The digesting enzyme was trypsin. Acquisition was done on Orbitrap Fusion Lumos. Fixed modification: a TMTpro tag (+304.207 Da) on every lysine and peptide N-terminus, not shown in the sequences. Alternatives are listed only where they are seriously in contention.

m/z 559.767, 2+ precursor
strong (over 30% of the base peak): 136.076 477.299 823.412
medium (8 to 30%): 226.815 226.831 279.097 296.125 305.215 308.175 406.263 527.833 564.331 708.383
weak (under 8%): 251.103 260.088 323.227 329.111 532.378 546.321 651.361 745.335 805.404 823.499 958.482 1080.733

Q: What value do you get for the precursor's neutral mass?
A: 1117.519 Da, which is the difference m/z − 1.00728 multiplied by 2.

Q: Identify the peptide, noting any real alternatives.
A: TASSGDYN, firm, 99%

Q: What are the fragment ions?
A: imm Y at 136.076, internal SGD at 260.088, y2-NH3 at 279.097, y2 at 296.125, tag ion at 305.215, b1 at 406.263, b2 at 477.299, b3-H2O at 546.321, b3 at 564.331, b4 at 651.361, b5 at 708.383, b6-H2O at 805.404, b6 at 823.412

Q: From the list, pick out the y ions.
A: y2.

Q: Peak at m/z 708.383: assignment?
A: Peak at m/z 708.383, assigned b5: the first 5 residues (TASSG), charge 1+.

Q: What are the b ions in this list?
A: b1, b2, b3, b4, b5 and b6.

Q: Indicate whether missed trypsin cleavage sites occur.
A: None were missed.